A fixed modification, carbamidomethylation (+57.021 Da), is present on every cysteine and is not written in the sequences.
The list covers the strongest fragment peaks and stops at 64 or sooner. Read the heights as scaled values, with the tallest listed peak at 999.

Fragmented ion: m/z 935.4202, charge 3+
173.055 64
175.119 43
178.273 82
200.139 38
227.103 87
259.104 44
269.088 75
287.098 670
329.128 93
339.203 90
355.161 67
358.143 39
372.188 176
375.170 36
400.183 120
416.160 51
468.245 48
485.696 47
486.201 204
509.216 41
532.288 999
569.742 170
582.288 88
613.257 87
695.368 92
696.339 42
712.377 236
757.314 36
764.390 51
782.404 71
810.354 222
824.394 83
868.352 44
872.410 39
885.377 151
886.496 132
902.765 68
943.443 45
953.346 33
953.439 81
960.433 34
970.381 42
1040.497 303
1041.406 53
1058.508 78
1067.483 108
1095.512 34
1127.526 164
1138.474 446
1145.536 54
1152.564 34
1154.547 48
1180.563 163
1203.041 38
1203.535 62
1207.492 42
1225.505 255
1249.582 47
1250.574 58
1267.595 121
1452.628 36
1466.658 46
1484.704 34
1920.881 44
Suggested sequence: DGNIPEMQPLQENISPACPT(+79.97)PPYR, probability 99%
Mods: phosphorylation on T20 | Elemental formula: C117H183N32O42PS2 | Theoretical neutral mass: 2803.2347 Da | Explained intensity: 79% | Bonds covered: 14 of 23 | Precursor neutral mass: 2803.239 Da | Residues whose order the peaks leave open: D1-G2, P5-M7, P9-L10, Q11-E12, P16-A17, P19-T20, P21-Y23
Marked peaks:
ion	m/z
y1+	175.119
y4+	532.288
y6+	810.354
y7+	970.381
y7++	485.696
y9+	1138.474
y9++	569.742
y10+	1225.505
y10++	613.257
y12+	1452.628
y16++	960.433
y20++	1203.041
b2+	173.055
b3+	287.098
b4+	400.183
b7+	757.314
b8+	885.377
b10+	1095.512
b13+	1466.658
y6-H3PO4+	712.377
y7-H3PO4+	872.410
y8-H3PO4+	943.443
y9-H3PO4+	1040.497
y10-H3PO4+	1127.526
y10-H2O+	1207.492
y21-H2O++	1250.574
b3-H2O+	269.088
b8-NH3+	868.352
a3+	259.104
a4+	372.188
p-H3PO4+++	902.765
PE internal	227.103
PAC internal	329.128
QPL internal	339.203
PEM internal	358.143
SPAC internal	416.160
PLQE internal	468.245
PEMQ internal	486.201
PLQEN internal	582.288
PLQENI internal	695.368
PEMQPL internal	696.339
y20++ M+1	1203.535

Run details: The study covers Saccharomyces cerevisiae and Homo sapiens. Sample details: extract: phosphopeptides (Fe(III)-IMAC enrichment). Spectra from Orbitrap Fusion Lumos.